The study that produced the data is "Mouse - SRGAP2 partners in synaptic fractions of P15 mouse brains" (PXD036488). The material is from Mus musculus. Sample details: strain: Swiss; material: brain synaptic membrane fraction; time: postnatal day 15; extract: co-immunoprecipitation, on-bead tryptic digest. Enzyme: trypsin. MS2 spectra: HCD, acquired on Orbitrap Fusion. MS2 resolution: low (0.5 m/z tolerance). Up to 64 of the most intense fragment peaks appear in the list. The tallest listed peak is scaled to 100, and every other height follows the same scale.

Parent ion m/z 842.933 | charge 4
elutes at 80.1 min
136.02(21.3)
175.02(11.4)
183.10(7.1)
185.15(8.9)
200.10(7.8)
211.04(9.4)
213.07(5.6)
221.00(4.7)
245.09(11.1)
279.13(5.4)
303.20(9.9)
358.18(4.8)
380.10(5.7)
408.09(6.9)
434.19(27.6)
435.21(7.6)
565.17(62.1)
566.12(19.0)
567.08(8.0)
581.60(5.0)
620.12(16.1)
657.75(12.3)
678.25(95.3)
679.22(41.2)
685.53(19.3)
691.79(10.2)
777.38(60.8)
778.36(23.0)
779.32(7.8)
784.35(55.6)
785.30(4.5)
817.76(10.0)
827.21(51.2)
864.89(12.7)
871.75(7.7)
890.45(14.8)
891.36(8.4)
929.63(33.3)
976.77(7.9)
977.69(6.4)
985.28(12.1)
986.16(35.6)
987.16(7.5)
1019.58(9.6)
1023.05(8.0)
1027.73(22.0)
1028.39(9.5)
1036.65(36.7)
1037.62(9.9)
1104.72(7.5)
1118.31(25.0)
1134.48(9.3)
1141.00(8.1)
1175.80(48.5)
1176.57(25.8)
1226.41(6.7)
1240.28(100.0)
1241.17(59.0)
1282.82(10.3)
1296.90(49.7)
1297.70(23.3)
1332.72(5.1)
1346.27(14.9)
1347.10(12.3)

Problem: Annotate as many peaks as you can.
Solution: y1 +R = 175.02; y2 +Q = 303.20; y3 +M = 434.19; y4 +M = 565.17; y5 +L = 678.25; y6 +V = 777.38; y7 +L = 890.45; y8 +E = 1019.58; y9 +D = 1134.48; b2 +AQ = 200.10; b15^3+ = 581.60; b16^2+ +D = 929.63; b16^3+ = 620.12; b17^2+ +I = 986.16; b17^3+ = 657.75; b18^2+ +T = 1036.65; b19^2+ +Y = 1118.31; b20^2+ +D = 1175.80; b20^3+ = 784.35; b21^2+ +E = 1240.28; b21^3+ = 827.21; b22^2+ +L = 1296.90; b22^3+ = 864.89; b23^2+ +V = 1346.27; b26^3+ +LMM = 1023.05; b2-NH3 = 183.10; b18-H2O^2+ = 1027.73; imm(Y) = 136.02; y3 13C = 435.21; y4 13C = 566.12; y5 13C = 679.22; y6 13C = 778.36; y7 13C = 891.36

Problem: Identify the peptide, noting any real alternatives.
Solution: AQLGEDIRRIPIHNEDITYDELVLMMQR
P(correct): 99%